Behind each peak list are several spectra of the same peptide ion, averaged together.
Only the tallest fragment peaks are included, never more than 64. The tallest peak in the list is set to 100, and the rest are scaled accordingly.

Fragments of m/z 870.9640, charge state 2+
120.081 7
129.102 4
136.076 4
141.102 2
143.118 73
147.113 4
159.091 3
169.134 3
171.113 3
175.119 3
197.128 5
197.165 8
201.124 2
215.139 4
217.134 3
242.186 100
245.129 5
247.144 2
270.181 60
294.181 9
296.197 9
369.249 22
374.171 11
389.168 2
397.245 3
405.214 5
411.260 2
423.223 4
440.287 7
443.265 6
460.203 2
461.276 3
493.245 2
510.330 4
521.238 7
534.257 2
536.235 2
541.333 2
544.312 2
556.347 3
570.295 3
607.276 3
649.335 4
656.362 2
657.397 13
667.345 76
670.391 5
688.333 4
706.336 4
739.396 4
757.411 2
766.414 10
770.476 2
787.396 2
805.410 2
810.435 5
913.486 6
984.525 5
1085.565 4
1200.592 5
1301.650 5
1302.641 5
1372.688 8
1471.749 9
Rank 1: [Carbamidomethyl]-LVVATDTAFVPFEFK
Assignment confidence: 99%
Formula: C84H125N17O23; From protein: Glutamine-binding periplasmic protein (glnH, P0AEQ3); Residues whose order the peaks leave open: none
Fragment assignments:
120.08	immonium F
129.10	y1-H2O
143.12	a1
147.11	y1
169.13	int VP-CO
171.11	b1
197.13	int VP
217.13	int PF-CO
242.19	a2
245.13	int PF
247.14	int FV
270.18	b2
294.18	y2
369.25	b3
374.17	int PFE
389.17	int ATDT
405.21	y3-H2O
423.22	y3
440.29	b4
521.24	int PFEF
541.33	b5
570.30	y4
649.34	y5-H2O
656.36	b6
667.35	y5
739.40	b7-H2O
757.41	b7
766.41	y6
810.44	b8-H2O
913.49	y7
984.53	y8
1085.57	y9
1200.59	y10
1301.65	y11
1302.64	y11 isotope
1372.69	y12
1471.75	y13

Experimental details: This sample is of Escherichia coli origin. Precursor fragmentation: HCD.